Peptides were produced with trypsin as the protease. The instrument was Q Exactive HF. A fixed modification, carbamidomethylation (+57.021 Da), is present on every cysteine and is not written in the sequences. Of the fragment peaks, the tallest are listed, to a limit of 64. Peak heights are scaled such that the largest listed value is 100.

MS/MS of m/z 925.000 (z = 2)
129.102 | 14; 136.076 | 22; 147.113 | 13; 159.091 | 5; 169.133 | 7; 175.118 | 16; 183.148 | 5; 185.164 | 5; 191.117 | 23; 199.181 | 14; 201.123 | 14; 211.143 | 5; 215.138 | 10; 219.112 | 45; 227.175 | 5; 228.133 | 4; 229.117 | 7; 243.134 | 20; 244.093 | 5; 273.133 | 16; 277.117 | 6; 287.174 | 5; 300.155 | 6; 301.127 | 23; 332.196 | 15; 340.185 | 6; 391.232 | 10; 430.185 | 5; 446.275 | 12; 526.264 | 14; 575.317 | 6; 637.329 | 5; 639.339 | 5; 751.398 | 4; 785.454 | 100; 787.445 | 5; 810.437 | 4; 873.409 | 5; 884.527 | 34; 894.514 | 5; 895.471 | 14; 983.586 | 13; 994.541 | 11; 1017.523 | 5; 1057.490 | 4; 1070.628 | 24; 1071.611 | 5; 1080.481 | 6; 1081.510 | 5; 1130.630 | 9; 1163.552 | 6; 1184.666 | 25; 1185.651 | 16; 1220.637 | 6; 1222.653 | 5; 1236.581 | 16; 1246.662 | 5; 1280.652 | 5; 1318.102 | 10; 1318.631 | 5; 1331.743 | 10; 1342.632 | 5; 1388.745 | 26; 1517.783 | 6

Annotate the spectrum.
129.10	y(1)-H2O
147.11	y(1)
159.09	imm W
183.15	internal PL-CO
191.12	a(2)
211.14	internal PL
215.14	internal LE-CO
219.11	b(2)
243.13	internal LE
300.16	internal LEG
332.20	b(3)
340.19	internal PLE
446.28	y(3)
526.26	internal PLEW
575.32	y(4)
785.45	y(6)
884.53	y(7)
983.59	y(8)
1070.63	y(9)
1184.67	y(10)
1331.74	y(11)
1388.75	y(12)
1517.78	y(13)

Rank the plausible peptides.
AFLEGFNSVVPLEWLK (99%)

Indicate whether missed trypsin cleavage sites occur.
No.

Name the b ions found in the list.
b2 and b3.

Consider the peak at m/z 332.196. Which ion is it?
The ion observed at m/z 332.196 is b(3). It represents the first 3 residues (AFL), charge 1+.